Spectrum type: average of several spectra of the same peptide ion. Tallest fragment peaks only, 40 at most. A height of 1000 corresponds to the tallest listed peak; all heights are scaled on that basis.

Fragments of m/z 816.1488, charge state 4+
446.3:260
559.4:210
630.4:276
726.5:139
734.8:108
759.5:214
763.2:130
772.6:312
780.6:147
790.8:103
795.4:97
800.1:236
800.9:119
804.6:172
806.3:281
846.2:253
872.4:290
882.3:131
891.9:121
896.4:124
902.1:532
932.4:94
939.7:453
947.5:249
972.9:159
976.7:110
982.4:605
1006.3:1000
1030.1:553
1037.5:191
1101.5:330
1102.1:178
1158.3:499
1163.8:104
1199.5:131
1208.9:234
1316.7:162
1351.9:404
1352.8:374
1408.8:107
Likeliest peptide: AGVDEFPLC[Carbamidomethyl]IHLVSNEYEQITSEALEAAR (confidence 90%)
Chemical formula: C142H221N37O49S | Calculated mass: 3260.5660 Da | Share of listed intensity explained: 35% | Residues whose order the peaks leave open: A1-V13, S14-E16, E26-R29
Labelled peaks: y4 = 446.3 | y5 = 559.4 | y6 = 630.4 | b13(2+) = 726.5 | y7 = 759.5 | b16(2+) = 891.9 | y9 = 947.5 | b17(2+) = 972.9 | b18(2+) = 1037.5 | b19(2+) = 1101.5 | b20(2+) = 1158.3 | b21(2+) = 1208.9 | b23(2+) = 1316.7 | b24(2+) = 1351.9 | b25(2+) = 1408.8

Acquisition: Sample organism: Schizosaccharomyces pombe. Fragmentation method: CID. The fragment scans are low resolution (about ±0.5 m/z).